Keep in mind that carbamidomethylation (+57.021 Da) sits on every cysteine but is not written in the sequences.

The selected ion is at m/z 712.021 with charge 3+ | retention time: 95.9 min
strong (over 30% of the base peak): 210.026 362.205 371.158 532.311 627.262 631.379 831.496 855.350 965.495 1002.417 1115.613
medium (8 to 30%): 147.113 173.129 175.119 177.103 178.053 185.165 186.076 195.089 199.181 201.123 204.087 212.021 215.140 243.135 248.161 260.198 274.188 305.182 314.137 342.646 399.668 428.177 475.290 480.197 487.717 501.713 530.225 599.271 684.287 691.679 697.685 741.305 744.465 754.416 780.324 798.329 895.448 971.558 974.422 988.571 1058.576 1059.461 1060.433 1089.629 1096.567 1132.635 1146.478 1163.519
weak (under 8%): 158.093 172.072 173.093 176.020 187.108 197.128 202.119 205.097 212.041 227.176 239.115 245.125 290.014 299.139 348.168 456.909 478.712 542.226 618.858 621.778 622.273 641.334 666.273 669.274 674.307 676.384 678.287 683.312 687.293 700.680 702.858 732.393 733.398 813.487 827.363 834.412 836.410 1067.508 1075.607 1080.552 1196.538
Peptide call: HGGGGGGFGGGGFGSR(+0.98)SLVGLGGTK [strong, 90%]
PTMs: citrullination on R16
Formula: C91H140N30O30
Backbone bonds with an ion: 19 of 24
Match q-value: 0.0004
Order taken from the database: H1-G2
Assigned peaks: y1 147.113 | int GGG 172.072 | y4-NH3++ 173.093 | int SL-CO 173.129 | int GF-CO 177.103 | b2 195.089 | int SL 201.123 | int GF 205.097 | int SR(+0.98) 245.125 | y2 248.161 | y3 305.182 | b8++ 314.137 | b9++ 342.646 | y4 362.205 | b10++ 371.158 | b11++ 399.668 | b12++ 428.177 | y5 475.290 | b7 480.197 | b13++ 501.713 | b14++ 530.225 | y6 532.311 | a8 599.271 | b8 627.262 | y7 631.379 | b9-H2O 666.273 | b9 684.287 | b17-NH3++ 687.293 | b10 741.305 | y8 744.465 | b11-H2O 780.324 | b11 798.329 | y9-H2O 813.487 | y9 831.496 | b12 855.350 | y10-NH3 971.558 | a13 974.422 | y10 988.571 | b13 1002.417 | y11-NH3 1058.576 | y11 1075.607 | y12-NH3 1115.613 | y12 1132.635 | b15 1146.478

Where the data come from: The sample was prepared from Homo sapiens. Recorded for this sample: material: reconstructed human epidermis. The protease here was trypsin. MS used: Q Exactive HF.